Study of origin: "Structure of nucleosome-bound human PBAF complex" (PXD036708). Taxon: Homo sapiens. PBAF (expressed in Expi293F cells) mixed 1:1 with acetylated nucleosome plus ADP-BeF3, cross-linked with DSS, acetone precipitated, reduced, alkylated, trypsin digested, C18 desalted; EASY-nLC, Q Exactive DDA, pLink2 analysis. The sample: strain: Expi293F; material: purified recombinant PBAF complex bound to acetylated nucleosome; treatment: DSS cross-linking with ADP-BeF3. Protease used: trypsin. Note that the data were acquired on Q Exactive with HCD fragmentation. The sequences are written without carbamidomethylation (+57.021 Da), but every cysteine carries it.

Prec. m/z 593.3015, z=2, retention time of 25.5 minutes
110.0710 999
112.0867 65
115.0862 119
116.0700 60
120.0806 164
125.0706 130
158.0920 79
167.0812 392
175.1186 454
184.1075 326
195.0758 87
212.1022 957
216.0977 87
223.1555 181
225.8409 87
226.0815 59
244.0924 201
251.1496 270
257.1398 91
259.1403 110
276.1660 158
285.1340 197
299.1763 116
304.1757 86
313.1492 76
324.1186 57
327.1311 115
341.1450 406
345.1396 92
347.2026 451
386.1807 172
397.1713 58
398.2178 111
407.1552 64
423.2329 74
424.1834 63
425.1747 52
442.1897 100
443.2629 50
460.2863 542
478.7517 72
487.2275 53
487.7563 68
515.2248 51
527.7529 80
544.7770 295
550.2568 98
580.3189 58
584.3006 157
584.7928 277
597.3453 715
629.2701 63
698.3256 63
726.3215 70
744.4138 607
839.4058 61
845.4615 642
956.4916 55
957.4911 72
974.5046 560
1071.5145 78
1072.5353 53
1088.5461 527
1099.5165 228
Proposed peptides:
- PNETFHLATR, firm
Mods: none; Calculated monoisotopic mass: 1184.5938 Da; Mass error: -4.5 ppm; Backbone bonds with an ion: 9 of 9; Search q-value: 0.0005; Observed mass: 1184.588 Da; Stretches of unproven order: none
Explained peaks:
175.1186  y1
276.1660  y2
347.2026  y3
460.2863  y4
597.3453  y5
299.1763  y5++
744.4138  y6
845.4615  y7
423.2329  y7++
974.5046  y8
487.7563  y8++
1088.5461  y9
544.7770  y9++
212.1022  b2
341.1450  b3
442.1897  b4
726.3215  b6
839.4058  b7
158.0920  y1-NH3
259.1403  y2-NH3
443.2629  y4-NH3
580.3189  y5-NH3
956.4916  y8-H2O
478.7517  y8-H2O++
1071.5145  y9-NH3
195.0758  b2-NH3
324.1186  b3-NH3
424.1834  b4-H2O
184.1075  a2
313.1492  a3
698.3256  a6
584.3006  precursor-H2O++
584.7928  precursor-NH3++
216.0977  int NE-CO
223.1555  int HL-CO
226.0815  int NE-H2O
244.0924  int NE
251.1496  int HL
257.1398  int FH-CO
285.1340  int FH
327.1311  int NET-H2O
345.1396  int NET
386.1807  int TFH
398.2178  int FHL
515.2248  int ETFH
110.0710  imm. H
112.0867  imm. R-NH3
120.0806  imm. F